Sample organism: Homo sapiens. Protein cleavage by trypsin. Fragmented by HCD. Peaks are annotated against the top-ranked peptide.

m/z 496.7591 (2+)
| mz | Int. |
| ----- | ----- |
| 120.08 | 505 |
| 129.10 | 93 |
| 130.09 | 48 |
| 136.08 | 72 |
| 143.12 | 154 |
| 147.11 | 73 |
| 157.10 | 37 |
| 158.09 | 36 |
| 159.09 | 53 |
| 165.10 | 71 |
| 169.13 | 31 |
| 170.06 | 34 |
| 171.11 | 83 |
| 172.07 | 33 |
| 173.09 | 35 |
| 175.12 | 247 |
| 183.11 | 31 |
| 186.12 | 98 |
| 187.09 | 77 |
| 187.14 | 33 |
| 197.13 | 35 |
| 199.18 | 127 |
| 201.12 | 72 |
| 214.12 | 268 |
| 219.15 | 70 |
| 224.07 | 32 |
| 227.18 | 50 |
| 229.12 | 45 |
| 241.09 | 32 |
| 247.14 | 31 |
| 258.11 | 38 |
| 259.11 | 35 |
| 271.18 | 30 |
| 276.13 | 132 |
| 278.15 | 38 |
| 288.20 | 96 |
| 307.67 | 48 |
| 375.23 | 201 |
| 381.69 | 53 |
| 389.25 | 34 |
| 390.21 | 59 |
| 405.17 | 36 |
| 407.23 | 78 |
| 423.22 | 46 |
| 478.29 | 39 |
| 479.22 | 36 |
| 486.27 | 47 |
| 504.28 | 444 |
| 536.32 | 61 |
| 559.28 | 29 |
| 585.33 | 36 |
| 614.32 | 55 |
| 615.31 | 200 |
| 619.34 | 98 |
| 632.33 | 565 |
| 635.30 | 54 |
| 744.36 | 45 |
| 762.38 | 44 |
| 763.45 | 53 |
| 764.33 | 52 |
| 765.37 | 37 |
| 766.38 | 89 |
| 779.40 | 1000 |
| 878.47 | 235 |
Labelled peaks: 175.12 -> y1 | 288.20 -> y2 | 375.23 -> y3 | 504.28 -> y4 | 632.33 -> y5 | 779.40 -> y6 | 390.21 -> y6(2+) | 878.47 -> y7 | 214.12 -> b2 | 158.09 -> y1-NH3 | 271.18 -> y2-NH3 | 486.27 -> y4-H2O | 614.32 -> y5-H2O | 615.31 -> y5-NH3 | 307.67 -> y5-H2O(2+) | 762.38 -> y6-NH3 | 381.69 -> y6-NH3(2+) | 186.12 -> a2 | 183.11 -> int SI-H2O | 201.12 -> int SI | 219.15 -> int VF-CO | 247.14 -> int VF | 258.11 -> int QE | 276.13 -> int FQ | 405.17 -> int FQE | 120.08 -> imm. F
Plausible peptides:
- [Carbamyl]-AVFQESIR [99%]
Theoretical neutral mass: 991.5087 Da
Precursor mass error: -5.1 ppm
Backbone bonds with an ion: 7 of 7